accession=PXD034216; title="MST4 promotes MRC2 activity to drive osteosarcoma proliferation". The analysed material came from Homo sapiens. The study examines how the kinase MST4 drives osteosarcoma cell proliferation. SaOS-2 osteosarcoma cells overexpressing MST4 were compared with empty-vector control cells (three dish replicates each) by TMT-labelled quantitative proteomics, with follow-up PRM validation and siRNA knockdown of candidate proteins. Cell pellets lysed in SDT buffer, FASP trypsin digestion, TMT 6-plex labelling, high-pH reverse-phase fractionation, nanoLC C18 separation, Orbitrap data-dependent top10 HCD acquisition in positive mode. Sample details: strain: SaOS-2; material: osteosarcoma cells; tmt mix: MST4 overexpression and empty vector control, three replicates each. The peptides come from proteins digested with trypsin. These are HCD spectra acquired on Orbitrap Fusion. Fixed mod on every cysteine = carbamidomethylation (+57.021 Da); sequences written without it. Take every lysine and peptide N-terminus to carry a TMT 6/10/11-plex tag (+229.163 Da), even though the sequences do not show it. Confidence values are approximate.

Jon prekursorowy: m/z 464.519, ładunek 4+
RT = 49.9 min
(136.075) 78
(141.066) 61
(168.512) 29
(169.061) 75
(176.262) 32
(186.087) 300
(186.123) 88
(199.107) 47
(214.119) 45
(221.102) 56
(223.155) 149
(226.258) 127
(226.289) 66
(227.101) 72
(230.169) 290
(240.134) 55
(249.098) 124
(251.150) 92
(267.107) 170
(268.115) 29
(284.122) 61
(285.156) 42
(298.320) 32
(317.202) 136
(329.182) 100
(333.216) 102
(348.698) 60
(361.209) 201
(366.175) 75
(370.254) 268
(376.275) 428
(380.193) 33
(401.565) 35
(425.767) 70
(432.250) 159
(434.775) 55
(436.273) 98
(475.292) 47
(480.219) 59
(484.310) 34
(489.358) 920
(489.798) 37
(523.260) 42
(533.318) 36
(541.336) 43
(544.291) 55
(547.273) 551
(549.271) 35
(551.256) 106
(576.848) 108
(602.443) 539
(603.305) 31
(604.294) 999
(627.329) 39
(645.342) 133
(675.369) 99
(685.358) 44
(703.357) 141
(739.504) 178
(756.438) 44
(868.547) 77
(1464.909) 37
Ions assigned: {"y(1) +K": 376.275, "y(2) +L": 489.358, "y(3) +I": 602.443, "y(4) +H": 739.504, "y(4)^2": 370.254, "y(5) +E": 868.547, "y(5)^2": 434.775, "y(6)^2 +V": 484.310, "y(7)^2 +N": 541.336, "y(8)^2 +A": 576.848, "b(1) +M": 361.209, "b(2) +A": 432.250, "b(3) +D": 547.273, "b(4) +G": 604.294, "b(5) +V": 703.357, "y(5)-H2O^2": 425.767, "b(5)-H2O": 685.358, "a(1)": 333.216, "a(5)": 675.369, "int. AN": 186.087, "int. NV-CO": 186.123, "int. NV": 214.119, "int. HI-CO": 223.155, "int. EH-H2O": 249.098, "int. HI": 251.150, "int. EH": 267.107, "int. VAN": 285.156, "int. VEH": 366.175, "int. EHI": 380.193, "int. NVEH": 480.219, "tag ion": 230.169}
Proposed peptide: MADGVANVEHILK
Posterior probability: 0.99
PTMs: only the fixed ones
Elemental formula: C76[13C]8H141N19[15N]2O23S
Theoretical neutral mass: 1854.0439 Da
Share of listed intensity explained: 77%
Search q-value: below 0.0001
Source protein: Cytosolic 5'-nucleotidase 3A (NT5C3A, Q9H0P0)
Location: 284-296
Protein's organism: Homo sapiens
Observed mass: 1854.047 Da
Residues whose order the peaks leave open: none